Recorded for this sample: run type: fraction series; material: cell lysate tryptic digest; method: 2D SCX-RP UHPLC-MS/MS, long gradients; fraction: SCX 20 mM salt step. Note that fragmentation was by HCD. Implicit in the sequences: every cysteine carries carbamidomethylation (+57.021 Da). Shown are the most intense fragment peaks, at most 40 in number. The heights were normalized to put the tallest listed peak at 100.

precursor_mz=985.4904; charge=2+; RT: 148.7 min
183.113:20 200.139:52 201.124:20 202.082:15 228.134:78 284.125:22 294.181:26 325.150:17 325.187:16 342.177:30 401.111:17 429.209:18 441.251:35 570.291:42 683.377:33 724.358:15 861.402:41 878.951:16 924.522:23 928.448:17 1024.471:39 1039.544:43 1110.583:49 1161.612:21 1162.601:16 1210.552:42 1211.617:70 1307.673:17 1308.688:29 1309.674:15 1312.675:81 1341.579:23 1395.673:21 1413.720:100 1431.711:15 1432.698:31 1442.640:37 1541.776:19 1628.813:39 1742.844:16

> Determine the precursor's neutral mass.
1968.966 Da, obtained as 2 × (m/z − 1.00728).

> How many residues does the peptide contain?
17 residues.

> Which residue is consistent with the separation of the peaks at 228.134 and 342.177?
With a residue mass of 114.043, asparagine (N) matches the gap of 114.043.

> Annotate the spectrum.
294.181 y2, 441.251 y3, 570.291 y4, 683.377 y5, 924.522 y7, 1039.544 y8, 1110.583 y9, 1211.617 y10, 1312.675 y11, 1413.720 y12, 1541.776 y13, 1628.813 y14, 1742.844 y15, 228.134 b2, 342.177 b3, 429.209 b4, 325.150 b3-NH3, 200.139 a2, 202.082 int(NS)

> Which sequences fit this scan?
NLNSQTTTADQLLEFFK, probability 0.99

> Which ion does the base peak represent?
The peak at m/z 1413.720 belongs to y12, i.e. the last 12 residues (TTTADQLLEFFK), charge 1+.